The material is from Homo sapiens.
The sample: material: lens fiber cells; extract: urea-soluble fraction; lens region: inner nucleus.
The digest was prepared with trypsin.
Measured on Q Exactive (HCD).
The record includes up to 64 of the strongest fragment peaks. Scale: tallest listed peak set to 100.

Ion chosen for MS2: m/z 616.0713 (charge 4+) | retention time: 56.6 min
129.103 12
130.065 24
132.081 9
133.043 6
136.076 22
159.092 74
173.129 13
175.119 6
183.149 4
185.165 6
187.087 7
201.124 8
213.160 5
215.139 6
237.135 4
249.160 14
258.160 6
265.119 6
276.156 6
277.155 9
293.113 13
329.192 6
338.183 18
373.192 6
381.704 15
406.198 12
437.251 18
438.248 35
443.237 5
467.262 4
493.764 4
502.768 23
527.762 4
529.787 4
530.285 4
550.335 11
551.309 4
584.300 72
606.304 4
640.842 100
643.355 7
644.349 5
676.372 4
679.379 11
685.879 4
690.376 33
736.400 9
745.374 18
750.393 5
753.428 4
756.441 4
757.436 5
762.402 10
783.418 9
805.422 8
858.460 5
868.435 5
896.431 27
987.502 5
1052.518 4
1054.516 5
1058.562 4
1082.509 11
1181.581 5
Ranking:
1. SLHVLEGC[+57.0215]WVLYELPNYRGR, probability 99%
Mods: carbamidomethylation on C8
Formula: C112H169N31O30S
Calculated monoisotopic mass: 2460.2372 Da
Error: +7.7 ppm
Explained intensity: 81%
Backbone bonds with an ion: 15 of 19
Source protein: Gamma-crystallin C (CRYGC, P07315)
Taxon: Homo sapiens
Neutral mass: 2460.256 Da
Order taken from the database: S1-L2, P15-N16, Y17-G19
Fragment annotation: {"133.043": "imm. C(cam)", "136.076": "imm. Y", "159.092": "imm. W", "173.129": "a2", "175.119": "y1", "185.165": "internal VL-CO", "201.124": "b2", "213.160": "internal VL", "237.135": "internal HV", "249.160": "internal LY-CO", "265.119": "internal YE-CO", "276.156": "y4²⁺", "277.155": "internal LY", "293.113": "internal YE", "338.183": "b3", "373.192": "y6-NH3²⁺", "381.704": "y6²⁺", "406.198": "internal LYE", "437.251": "b4", "438.248": "y7²⁺", "493.764": "y8-H2O²⁺", "502.768": "y8²⁺", "550.335": "b5", "551.309": "y4", "584.300": "y9²⁺", "640.842": "y10²⁺", "679.379": "b6", "690.376": "y11²⁺", "736.400": "b7", "745.374": "y6-NH3", "762.402": "y6", "783.418": "y12²⁺", "858.460": "y7-NH3", "868.435": "a8", "896.431": "b8", "987.502": "y8-NH3", "1054.516": "a9", "1082.509": "b9", "1181.581": "b10"}